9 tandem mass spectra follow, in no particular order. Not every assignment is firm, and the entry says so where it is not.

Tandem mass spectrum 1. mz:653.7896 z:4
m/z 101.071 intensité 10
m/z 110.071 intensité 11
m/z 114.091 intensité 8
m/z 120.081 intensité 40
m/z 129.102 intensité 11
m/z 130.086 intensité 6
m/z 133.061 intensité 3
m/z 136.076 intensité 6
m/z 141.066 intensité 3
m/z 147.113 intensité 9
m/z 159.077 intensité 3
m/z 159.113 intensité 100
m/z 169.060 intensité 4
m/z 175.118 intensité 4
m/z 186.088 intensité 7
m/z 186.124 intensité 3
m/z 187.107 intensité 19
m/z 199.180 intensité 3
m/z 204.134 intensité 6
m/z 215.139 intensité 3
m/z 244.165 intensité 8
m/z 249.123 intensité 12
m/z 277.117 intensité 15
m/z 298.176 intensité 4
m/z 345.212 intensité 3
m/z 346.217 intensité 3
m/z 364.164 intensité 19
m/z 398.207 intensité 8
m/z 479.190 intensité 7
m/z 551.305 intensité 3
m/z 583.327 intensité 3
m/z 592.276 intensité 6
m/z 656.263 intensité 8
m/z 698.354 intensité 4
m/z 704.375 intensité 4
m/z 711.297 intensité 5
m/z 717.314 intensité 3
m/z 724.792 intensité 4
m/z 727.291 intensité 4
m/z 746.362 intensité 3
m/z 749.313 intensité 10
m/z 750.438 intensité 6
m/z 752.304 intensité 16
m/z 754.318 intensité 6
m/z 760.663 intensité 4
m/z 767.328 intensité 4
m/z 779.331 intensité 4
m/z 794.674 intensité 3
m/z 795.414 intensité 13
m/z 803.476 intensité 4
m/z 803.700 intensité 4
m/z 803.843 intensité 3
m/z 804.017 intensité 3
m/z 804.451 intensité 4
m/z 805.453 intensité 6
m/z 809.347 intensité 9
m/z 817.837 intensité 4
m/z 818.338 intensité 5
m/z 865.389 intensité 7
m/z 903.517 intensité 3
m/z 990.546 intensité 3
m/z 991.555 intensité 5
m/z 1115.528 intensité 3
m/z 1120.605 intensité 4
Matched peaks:
147.113: y1
204.134: y2
364.164: y3
479.190: y4
592.276: y5
752.304: y6
865.389: y7
1115.528: y9
717.314: y17+++
809.347: y19+++
187.107: b2
749.313: b12++
817.837: b13++
129.102: y1-H2O
130.086: y1-NH3
186.124: y2-H2O
159.113: a2
215.139: internal LT
249.123: internal FE-CO
277.117: internal FE
101.071: immonium Q
110.071: immonium H
120.081: immonium F
818.338: b13++ isotope
Matches:
1. SVFELTQQHHHDHLIC(+57.02)LDC(+57.02)GK, carrying a calcium ion in place of two protons (+37.947 Da) at an undetermined site (prob. 0.90)

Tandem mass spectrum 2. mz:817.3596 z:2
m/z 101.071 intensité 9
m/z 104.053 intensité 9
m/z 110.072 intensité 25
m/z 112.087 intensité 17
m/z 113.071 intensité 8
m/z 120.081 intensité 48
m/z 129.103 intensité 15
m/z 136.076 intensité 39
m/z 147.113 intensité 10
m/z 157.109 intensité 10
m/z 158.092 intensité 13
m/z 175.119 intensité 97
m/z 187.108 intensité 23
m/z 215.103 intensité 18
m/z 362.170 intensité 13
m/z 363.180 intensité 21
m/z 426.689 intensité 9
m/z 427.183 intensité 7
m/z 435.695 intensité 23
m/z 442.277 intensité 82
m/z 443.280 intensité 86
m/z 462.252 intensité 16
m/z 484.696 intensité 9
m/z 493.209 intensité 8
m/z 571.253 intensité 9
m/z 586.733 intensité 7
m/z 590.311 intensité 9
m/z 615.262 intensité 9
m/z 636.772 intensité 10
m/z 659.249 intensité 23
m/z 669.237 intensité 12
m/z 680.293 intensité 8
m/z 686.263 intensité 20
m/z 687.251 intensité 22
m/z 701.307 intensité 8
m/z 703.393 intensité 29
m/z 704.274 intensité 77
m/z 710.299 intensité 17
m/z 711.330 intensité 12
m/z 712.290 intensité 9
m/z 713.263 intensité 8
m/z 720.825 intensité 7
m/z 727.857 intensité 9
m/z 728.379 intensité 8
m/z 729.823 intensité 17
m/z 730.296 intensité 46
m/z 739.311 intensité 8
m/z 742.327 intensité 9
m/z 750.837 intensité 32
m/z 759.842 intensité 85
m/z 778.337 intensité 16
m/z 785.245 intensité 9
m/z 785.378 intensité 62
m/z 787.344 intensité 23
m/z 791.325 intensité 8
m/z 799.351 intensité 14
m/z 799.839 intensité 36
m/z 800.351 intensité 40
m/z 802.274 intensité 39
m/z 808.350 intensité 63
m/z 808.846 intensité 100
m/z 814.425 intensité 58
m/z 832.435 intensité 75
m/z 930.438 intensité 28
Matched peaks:
175.119: y1
363.180: y3
462.252: y4
590.311: y5
703.393: y6
832.435: y7
571.253: y10++
636.772: y11++
710.299: y12++
759.842: y13++
215.103: b2
362.170: b3
493.209: b4
802.274: b7
157.109: y1-H2O
158.092: y1-NH3
814.425: y7-H2O
484.696: y8-NH3++
701.307: y12-H2O++
750.837: y13-H2O++
187.108: a2
808.350: parent-H2O++
808.846: parent-NH3++
101.071: immonium Q
104.053: immonium M
112.087: immonium R-NH3
120.081: immonium F
Matches:
1. DVFMGVDELQVGMR + a potassium ion in place of a proton (+37.956 Da) (site open) (prob. 0.90)

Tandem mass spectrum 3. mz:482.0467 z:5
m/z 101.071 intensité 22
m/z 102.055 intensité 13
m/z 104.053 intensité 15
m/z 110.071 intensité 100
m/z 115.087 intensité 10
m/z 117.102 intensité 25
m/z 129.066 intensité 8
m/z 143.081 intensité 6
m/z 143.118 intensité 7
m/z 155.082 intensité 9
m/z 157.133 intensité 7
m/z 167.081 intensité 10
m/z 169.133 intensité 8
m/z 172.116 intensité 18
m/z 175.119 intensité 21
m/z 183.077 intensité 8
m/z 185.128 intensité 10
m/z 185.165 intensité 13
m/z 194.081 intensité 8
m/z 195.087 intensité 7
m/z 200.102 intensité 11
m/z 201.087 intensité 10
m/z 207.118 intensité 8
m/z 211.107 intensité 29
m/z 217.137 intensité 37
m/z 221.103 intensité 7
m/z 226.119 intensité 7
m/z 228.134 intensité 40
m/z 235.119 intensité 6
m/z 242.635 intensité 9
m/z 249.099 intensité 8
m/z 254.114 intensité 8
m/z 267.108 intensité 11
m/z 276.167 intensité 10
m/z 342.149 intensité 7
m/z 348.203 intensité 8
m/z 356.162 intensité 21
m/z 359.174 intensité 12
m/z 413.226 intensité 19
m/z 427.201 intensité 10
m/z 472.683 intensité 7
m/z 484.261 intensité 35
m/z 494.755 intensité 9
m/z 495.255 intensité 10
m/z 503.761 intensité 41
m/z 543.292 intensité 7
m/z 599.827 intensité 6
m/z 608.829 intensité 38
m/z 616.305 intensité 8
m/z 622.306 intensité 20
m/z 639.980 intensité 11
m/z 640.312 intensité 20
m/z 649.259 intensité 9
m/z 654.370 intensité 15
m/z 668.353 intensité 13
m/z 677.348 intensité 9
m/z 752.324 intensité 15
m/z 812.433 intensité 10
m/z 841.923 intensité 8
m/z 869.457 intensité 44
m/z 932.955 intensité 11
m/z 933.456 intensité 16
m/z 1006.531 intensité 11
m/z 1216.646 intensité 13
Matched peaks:
175.119: y1
276.167: y2
413.226: y3
207.118: y3++
484.261: y4
242.635: y4++
654.370: y6
812.433: y8
869.457: y9
1006.531: y10
503.761: y10++
1216.646: y12
608.829: y12++
677.348: y13++
228.134: b2
359.174: b3
543.292: b5
494.755: y10-H2O++
495.255: y10-NH3++
599.827: y12-H2O++
668.353: y13-H2O++
211.107: b2-NH3
342.149: b3-NH3
115.087: internal AA-CO
143.081: internal AA
157.133: internal LA-CO
183.077: internal AE-H2O
185.128: internal LA
195.087: internal HG
200.102: internal AQ
201.087: internal AE
221.103: internal E(-18.01)H-CO
235.119: internal HP
249.099: internal E(-18.01)H
348.203: internal HPL
101.071: immonium Q
102.055: immonium E
104.053: immonium M
110.071: immonium H
Matches:
1. VQMLAQAAEE(-18.01)HPLHGGTGIAHTR (prob. 0.35)
2. VQMLAQAAE(-18.01)EHPLHGGTGIAHTR (prob. 0.35)

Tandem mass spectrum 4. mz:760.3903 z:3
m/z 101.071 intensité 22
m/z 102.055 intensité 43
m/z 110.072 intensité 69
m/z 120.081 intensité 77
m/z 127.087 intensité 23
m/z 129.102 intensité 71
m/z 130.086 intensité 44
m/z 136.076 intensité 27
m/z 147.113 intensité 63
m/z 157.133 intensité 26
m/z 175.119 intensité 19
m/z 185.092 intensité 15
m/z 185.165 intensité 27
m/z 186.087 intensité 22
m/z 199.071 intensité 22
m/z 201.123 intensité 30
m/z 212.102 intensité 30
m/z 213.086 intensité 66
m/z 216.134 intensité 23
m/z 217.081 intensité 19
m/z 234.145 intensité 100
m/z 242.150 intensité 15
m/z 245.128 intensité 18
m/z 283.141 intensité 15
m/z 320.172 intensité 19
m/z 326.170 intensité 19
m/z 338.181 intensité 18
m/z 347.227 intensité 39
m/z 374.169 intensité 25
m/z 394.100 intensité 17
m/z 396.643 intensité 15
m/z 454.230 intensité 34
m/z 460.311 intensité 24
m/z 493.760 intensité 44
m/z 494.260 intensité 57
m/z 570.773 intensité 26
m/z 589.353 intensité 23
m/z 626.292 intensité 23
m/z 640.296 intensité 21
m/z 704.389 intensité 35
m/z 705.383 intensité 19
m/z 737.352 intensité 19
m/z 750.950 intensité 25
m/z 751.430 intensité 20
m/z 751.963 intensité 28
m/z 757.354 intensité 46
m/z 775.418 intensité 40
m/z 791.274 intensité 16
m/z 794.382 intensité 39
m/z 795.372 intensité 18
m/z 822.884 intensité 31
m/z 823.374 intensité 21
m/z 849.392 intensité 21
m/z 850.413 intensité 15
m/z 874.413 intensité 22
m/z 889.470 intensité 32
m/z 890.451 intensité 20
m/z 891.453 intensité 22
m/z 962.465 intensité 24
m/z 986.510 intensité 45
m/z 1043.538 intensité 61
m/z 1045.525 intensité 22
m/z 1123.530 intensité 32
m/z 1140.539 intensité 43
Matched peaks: no assignments
Matches: none found

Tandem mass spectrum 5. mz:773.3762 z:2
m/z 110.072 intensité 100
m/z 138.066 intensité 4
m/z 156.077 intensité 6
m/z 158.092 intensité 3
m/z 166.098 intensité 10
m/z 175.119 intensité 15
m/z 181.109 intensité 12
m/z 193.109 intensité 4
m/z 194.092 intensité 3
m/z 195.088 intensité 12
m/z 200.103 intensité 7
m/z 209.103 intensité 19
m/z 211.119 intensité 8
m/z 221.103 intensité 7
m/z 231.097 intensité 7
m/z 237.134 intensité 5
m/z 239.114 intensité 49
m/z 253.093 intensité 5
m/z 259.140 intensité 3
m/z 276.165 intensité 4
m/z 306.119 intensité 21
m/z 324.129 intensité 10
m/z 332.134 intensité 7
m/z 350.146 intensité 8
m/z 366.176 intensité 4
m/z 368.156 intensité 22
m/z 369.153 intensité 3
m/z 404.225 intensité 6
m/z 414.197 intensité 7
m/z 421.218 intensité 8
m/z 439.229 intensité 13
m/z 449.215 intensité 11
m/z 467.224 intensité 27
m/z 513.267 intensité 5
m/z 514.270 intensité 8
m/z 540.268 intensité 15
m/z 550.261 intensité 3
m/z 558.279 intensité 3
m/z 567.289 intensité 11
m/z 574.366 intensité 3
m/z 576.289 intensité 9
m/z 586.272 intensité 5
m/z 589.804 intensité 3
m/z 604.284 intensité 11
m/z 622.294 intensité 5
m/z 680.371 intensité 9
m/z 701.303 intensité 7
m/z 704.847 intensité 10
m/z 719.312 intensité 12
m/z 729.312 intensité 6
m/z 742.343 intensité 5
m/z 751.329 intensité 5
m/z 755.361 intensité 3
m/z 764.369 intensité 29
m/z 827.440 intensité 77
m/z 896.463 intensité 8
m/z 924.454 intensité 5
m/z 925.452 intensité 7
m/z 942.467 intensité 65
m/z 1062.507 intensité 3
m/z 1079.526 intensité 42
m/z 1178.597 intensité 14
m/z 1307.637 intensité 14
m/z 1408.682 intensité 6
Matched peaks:
175.119: y1
276.165: y2
404.225: y3
567.289: y4
680.371: y5
827.440: y6
942.467: y7
1079.526: y8
540.268: y8++
1178.597: y9
589.804: y9++
1307.637: y10
1408.682: y11
704.847: y11++
239.114: b2
368.156: b3
467.224: b4
604.284: b5
719.312: b6
158.092: y1-NH3
259.140: y2-NH3
550.261: y4-NH3
924.454: y7-H2O
1062.507: y8-NH3
221.103: b2-H2O
350.146: b3-H2O
449.215: b4-H2O
586.272: b5-H2O
701.303: b6-H2O
211.119: a2
439.229: a4
576.289: a5
764.369: parent-H2O++
231.097: internal TE
237.134: internal VH
253.093: internal HN(+0.98)
366.176: internal EVH
110.072: immonium H
Matches:
1. HTEVHN(+0.98)FIYQTR (prob. 0.99)
Monoisotopic mass: 1544.7372 Da; Share of listed intensity explained: 77%; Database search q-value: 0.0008

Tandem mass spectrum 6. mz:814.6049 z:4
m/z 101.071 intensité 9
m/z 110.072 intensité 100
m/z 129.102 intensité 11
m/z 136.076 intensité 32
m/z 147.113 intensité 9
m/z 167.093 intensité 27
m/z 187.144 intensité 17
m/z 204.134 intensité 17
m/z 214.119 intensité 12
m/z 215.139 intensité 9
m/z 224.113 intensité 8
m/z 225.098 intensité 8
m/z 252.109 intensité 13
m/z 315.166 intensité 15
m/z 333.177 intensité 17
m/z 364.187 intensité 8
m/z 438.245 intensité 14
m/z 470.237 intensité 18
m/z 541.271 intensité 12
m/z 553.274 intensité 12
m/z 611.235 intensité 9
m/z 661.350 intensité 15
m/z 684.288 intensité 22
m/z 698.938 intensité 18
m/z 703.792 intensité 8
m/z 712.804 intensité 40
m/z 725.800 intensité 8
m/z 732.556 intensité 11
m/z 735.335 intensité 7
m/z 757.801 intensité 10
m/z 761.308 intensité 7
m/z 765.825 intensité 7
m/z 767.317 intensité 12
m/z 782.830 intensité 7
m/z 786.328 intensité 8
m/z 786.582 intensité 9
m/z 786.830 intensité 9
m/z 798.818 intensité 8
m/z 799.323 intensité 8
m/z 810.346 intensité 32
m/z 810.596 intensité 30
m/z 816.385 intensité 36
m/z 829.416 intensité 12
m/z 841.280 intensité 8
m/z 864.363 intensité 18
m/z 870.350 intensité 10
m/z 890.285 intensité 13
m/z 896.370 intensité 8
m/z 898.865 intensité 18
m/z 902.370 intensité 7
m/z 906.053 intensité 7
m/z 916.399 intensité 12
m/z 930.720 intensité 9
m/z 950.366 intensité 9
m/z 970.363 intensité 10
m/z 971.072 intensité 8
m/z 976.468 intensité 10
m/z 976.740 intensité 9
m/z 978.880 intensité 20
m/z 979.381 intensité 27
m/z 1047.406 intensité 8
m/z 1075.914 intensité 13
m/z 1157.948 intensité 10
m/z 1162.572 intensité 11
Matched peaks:
147.113: y1
204.134: y2
333.177: y3
167.093: y3++
470.237: y4
541.271: y5
712.804: y11++
798.818: y13++
898.865: y15++
978.880: y16++
1047.406: y17++
1075.914: y18++
930.720: y23+++
732.556: y24++++
786.328: y26++++
215.139: b2
553.274: b5
829.416: b7
1162.572: b10
916.399: b16++
129.102: y1-H2O
315.166: y3-H2O
703.792: y11-H2O++
761.308: y12-H2O++
970.363: y16-NH3++
187.144: a2
810.346: parent-NH3++++
224.113: internal NH-CO
225.098: internal HS
252.109: internal NH
364.187: internal SLY
110.072: immonium H
136.076: immonium Y
786.582: y26++++ isotope
786.830: y26++++ 2nd isotope
799.323: y13++ isotope
810.596: parent-NH3++++ isotope
979.381: y16++ isotope
Matches:
1. LTNHSLYLYGHC(+57.02)AEGDC(+57.02)REDEH(+57.02)AHEGK (prob. 0.50)
2. LTNHSLYLYGHC(+57.02)AEGDC(+57.02)RE(+57.02)DEHAHEGK (prob. 0.05)
3. LTNHSLYLYGHC(+57.02)AEGDC(+57.02)REDE(+57.02)HAHEGK (prob. 0.05)
4. LTNHSLYLYGHC(+57.02)AEGDC(+57.02)RED(+57.02)EHAHEGK (prob. 0.05)

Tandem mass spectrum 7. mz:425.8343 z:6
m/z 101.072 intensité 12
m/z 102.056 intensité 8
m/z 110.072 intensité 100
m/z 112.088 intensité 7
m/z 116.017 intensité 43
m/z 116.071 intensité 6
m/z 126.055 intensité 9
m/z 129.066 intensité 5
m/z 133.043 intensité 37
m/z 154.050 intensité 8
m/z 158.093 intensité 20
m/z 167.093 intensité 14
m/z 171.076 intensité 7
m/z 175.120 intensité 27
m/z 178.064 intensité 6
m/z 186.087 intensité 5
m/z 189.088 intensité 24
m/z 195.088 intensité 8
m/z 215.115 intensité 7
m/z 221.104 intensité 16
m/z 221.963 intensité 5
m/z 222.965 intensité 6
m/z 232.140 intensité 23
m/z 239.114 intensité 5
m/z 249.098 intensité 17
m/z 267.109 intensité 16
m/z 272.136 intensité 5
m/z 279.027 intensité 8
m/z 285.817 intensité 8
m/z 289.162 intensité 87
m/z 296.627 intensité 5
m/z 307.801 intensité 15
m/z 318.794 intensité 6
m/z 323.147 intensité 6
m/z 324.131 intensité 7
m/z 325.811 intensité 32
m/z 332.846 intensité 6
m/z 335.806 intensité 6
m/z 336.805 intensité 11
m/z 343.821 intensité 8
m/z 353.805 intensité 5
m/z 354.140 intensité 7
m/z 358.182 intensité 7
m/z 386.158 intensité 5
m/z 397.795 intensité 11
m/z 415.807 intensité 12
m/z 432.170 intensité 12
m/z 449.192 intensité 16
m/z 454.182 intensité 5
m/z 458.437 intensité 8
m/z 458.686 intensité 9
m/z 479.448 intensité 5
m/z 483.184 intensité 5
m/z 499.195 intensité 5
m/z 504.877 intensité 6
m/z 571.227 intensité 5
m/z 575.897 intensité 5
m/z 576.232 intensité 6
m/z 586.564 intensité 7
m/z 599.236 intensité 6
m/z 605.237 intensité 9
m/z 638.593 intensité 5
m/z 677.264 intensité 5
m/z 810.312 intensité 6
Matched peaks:
175.120: y1
232.140: y2
289.162: y3
449.192: y4
599.236: y10++
354.140: b3
483.184: b4
677.264: b5
810.312: b13++
605.237: b15+++
158.093: y1-NH3
215.115: y2-NH3
272.136: y3-NH3
432.170: y4-NH3
189.088: a2
167.093: internal GH-CO
186.087: internal GQ
195.088: internal GH
239.114: internal EH-CO
249.098: internal EH-H2O
267.109: internal EH
323.147: internal GHQ
324.131: internal EH(+57.02)
101.072: immonium Q
102.056: immonium E
110.072: immonium H
112.088: immonium R-NH3
133.043: immonium C(cam)
Matches:
1. SEHEH(+57.02)C(+57.02)GHGHQHEHGQC(+57.02)C(+57.02)GGR (prob. 0.45)
2. SEHEHC(+57.02)GHGH(+57.02)QHEHGQC(+57.02)C(+57.02)GGR (prob. 0.10)
3. SEHEHC(+57.02)GH(+57.02)GHQHEHGQC(+57.02)C(+57.02)GGR (prob. 0.10)

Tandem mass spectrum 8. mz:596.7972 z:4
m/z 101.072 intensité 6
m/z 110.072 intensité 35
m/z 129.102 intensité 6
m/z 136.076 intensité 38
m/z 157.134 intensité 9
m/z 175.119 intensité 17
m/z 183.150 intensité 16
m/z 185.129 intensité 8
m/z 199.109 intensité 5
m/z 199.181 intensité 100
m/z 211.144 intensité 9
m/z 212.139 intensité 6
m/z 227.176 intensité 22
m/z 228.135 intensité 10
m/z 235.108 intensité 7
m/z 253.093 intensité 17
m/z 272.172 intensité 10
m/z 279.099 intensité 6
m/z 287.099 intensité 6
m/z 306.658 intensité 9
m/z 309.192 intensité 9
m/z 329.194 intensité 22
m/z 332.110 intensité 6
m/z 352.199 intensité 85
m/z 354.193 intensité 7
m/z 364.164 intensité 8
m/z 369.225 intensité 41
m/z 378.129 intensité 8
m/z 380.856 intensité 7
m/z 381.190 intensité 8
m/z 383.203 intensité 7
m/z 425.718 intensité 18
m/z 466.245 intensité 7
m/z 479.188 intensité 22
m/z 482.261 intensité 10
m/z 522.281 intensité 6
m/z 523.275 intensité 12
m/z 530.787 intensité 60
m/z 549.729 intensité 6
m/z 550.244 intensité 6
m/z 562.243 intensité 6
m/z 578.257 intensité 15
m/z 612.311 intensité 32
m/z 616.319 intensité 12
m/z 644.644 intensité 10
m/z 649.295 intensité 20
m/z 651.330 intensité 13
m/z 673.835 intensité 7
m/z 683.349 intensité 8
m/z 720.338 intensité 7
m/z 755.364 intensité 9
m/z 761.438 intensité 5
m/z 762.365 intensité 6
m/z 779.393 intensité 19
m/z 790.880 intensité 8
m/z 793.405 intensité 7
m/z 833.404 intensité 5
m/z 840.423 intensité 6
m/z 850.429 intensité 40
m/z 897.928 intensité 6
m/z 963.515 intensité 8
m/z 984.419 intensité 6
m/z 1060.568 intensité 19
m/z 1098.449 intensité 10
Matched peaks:
175.119: y1
272.172: y2
329.194: y3
523.275: y4
651.330: y5
779.393: y6
850.429: y7
425.718: y7++
963.515: y8
482.261: y8++
1060.568: y9
530.787: y9++
354.193: y9+++
616.319: y11++
673.835: y12++
755.364: y13++
790.880: y14++
840.423: y15++
897.928: y16++
644.644: y17+++
227.176: b2
762.365: y6-NH3
833.404: y7-NH3
199.181: a2
157.134: internal LA-CO
183.150: internal LP-CO
185.129: internal LA
211.144: internal LP
235.108: internal AY
253.093: internal HD
279.099: internal YD
287.099: internal DGN
364.164: internal PEH
479.188: internal PEHD
578.257: internal PEHDV
649.295: internal PEHDVA
101.072: immonium Q
110.072: immonium H
136.076: immonium Y
Matches:
1. LLPEHDVAYDGNPLAQQH(+57.02)GPR (prob. 0.75)

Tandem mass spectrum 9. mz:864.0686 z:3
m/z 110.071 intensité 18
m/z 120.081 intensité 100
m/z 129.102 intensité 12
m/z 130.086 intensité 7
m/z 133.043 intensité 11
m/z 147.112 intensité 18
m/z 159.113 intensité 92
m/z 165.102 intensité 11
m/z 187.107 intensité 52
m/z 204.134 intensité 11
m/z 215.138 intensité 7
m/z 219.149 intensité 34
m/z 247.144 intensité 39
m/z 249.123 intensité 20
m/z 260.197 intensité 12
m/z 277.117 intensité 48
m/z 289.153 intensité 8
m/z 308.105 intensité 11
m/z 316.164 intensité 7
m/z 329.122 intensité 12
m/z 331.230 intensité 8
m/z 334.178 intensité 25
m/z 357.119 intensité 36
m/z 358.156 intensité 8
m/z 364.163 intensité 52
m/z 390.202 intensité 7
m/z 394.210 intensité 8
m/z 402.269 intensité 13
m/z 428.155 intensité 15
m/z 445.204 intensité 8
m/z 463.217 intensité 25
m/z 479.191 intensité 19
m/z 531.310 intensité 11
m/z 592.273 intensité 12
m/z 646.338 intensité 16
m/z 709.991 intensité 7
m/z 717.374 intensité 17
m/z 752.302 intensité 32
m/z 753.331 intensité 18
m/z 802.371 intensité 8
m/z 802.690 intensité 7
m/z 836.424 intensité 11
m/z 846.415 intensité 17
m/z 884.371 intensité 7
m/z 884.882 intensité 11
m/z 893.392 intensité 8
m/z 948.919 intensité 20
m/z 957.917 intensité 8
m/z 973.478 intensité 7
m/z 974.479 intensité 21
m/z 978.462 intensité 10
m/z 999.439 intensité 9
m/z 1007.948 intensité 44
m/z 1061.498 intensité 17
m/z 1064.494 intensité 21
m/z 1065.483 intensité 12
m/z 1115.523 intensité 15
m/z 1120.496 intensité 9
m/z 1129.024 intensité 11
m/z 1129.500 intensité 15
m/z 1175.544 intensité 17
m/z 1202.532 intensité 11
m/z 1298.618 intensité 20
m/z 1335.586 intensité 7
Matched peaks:
147.112: y1
204.134: y2
364.163: y3
479.191: y4
592.273: y5
752.302: y6
978.462: y8
1115.523: y9
893.392: y14++
1007.948: y16++
1064.494: y17++
1129.024: y18++
1202.532: y19++
187.107: b2
334.178: b3
463.217: b4
129.102: y1-H2O
130.086: y1-NH3
884.882: y14-NH3++
948.919: y15-NH3++
999.439: y16-NH3++
1120.496: y18-NH3++
316.164: b3-H2O
445.204: b4-H2O
159.113: a2
215.138: internal LT
219.149: internal VF-CO
247.144: internal VF
249.123: internal FE-CO
277.117: internal FE
390.202: internal FEL
110.071: immonium H
120.081: immonium F
133.043: immonium C(cam)
Matches:
1. SVFELTQQHHH(+15.99)DHLIC(+57.02)LDC(+57.02)GK (prob. 0.25)
2. SVFELTQQHH(+15.99)HDHLIC(+57.02)LDC(+57.02)GK (prob. 0.20)
3. SVFELTQQH(+15.99)HHDHLIC(+57.02)LDC(+57.02)GK (prob. 0.20)

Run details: Enzymatic digestion was performed using trypsin. Tandem mass spectra were obtained on Q Exactive HF by means of HCD fragmentation.